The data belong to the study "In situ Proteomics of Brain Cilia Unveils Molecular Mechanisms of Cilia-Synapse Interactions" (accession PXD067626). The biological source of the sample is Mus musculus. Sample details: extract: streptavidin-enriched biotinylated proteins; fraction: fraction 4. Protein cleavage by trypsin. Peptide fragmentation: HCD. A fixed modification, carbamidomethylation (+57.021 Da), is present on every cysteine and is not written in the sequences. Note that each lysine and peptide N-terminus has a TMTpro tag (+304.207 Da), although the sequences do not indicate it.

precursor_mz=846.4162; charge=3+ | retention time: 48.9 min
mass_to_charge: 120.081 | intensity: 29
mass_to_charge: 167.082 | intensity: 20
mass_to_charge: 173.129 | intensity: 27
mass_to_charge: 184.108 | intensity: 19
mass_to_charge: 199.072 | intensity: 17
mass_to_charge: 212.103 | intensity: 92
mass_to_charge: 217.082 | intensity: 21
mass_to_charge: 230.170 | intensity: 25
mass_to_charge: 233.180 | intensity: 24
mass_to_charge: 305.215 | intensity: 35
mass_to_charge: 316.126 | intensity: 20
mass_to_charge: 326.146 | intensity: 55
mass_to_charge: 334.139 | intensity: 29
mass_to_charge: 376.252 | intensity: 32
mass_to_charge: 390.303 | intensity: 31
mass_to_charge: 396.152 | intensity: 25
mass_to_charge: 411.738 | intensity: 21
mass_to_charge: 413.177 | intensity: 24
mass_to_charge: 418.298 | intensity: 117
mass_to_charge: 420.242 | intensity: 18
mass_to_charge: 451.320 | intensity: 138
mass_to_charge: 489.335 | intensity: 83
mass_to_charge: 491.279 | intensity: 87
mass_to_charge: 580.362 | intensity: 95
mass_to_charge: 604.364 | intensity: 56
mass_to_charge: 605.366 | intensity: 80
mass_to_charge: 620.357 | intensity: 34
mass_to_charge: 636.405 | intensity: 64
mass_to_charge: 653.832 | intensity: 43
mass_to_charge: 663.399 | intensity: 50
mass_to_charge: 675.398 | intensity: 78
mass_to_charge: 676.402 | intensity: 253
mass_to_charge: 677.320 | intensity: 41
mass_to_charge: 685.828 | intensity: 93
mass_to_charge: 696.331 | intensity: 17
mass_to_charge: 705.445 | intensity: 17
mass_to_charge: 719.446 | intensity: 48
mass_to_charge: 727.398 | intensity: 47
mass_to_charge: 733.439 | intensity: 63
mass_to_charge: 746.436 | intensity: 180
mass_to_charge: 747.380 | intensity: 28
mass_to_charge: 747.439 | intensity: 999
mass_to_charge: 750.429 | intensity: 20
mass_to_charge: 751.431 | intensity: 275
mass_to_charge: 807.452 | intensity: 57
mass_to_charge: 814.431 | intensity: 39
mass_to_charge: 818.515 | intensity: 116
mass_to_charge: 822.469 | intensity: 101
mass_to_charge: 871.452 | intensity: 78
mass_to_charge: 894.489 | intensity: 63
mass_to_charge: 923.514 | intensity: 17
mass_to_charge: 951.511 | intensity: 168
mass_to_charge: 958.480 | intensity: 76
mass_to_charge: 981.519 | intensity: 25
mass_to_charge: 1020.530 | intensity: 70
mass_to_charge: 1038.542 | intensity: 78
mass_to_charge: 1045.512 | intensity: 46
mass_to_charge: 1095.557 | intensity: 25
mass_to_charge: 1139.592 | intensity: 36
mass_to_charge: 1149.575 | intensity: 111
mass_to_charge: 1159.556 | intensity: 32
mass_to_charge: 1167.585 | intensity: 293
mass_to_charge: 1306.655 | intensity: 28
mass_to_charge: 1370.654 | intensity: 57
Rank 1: IAFDAESEPNNSSGSM[Oxidation]EK (confidence 99%)
Formula: C94[13C]14H171N23[15N]4O40S; Bonds covered: 16 of 17; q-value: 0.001; From protein: Engulfment and cell motility protein 1 (Elmo1, Q8BPU7)
Marked peaks: b8 = 1167.59 | b4 = 751.43 | b6 = 951.51 | y1 = 451.32 | b1 = 418.30 | b8-18 = 1149.58 | b5 = 822.47 | y2 = 580.36 | y10^2 = 685.83 | internal PN = 212.10 | b2 = 489.34 | y5 = 871.45 | b7 = 1038.54 | y6 = 958.48 | b7-18 = 1020.53 | b3 = 636.41 | y6-64 = 894.49 | y5-64 = 807.45 | y10 = 1370.65 | internal PNN = 326.15 | y3-64 = 663.40 | y3 = 727.40 | y7 = 1045.51 | y10-64^2 = 653.83 | y10-17^2 = 677.32 | y4 = 814.43 | a8 = 1139.59 | intact tag = 305.22 | y8 = 1159.56 | a1 = 390.30 | Imm-F = 120.08 | internal AFD = 334.14 | y10-64 = 1306.66 | y8-64 = 1095.56 | y7-64 = 981.52 | internal PNNS = 413.18 | internal ES = 217.08 | internal NNS = 316.13 | y4-64 = 750.43 | internal PN-28 = 184.11 | internal ES-18 = 199.07 | a6 = 923.51